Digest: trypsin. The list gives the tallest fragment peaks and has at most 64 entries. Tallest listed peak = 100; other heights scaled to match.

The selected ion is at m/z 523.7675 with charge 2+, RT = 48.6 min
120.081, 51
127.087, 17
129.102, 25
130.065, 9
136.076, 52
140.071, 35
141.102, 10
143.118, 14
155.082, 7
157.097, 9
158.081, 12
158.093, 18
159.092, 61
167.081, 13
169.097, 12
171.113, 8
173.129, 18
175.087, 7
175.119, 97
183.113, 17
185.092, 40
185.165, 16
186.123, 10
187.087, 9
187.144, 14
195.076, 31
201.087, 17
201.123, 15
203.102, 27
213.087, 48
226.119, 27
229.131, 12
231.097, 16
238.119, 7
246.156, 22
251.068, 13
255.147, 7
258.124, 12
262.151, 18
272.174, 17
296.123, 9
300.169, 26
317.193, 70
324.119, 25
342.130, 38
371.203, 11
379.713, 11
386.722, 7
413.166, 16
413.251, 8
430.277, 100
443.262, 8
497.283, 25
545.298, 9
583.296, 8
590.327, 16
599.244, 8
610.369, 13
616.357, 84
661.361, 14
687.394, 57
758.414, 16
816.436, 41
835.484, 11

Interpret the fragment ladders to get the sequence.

The 2+ precursor at m/z 523.7675 corresponds to a neutral mass of 1045.520 Da.

Stepping through the y ions from the C-terminus, beginning from water plus a proton (19.018):
y1 175.119: +156.101 = R
y2 246.156: +71.037 = A
y3 317.193: +71.037 = A
y4 430.277: +113.084 = L/I
y5 616.357: +186.080 = W
y6 687.394: +71.037 = A
y7 816.436: +129.042 = E
Interval from the last y ion to the full peptide (MH+): 230.09 = maybe E + T, or M + V; order not shown

These singly charged ions give only part of the sequence: <gap 230.09>EAWLAAR. Any L could be I.

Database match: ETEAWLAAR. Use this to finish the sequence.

ET weighs 230.090, for the gap of 230.09.
The whole peptide comes to 1045.519 Da, against 1045.520 measured.

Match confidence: 0.99
Matched peaks: y1-NH3 = 158.093; immonium W = 159.092; y1 = 175.119; internal-EA = 201.087; a2 = 203.102; b2-H2O = 213.087; y2-NH3 = 229.131; b2 = 231.097; y2 = 246.156; internal-AW = 258.124; y3-NH3 = 300.169; y3 = 317.193; b3-H2O = 342.130; b4-H2O = 413.166; y4-NH3 = 413.251; y4 = 430.277; b5-H2O = 599.244; y5 = 616.357; y6 = 687.394; y7 = 816.436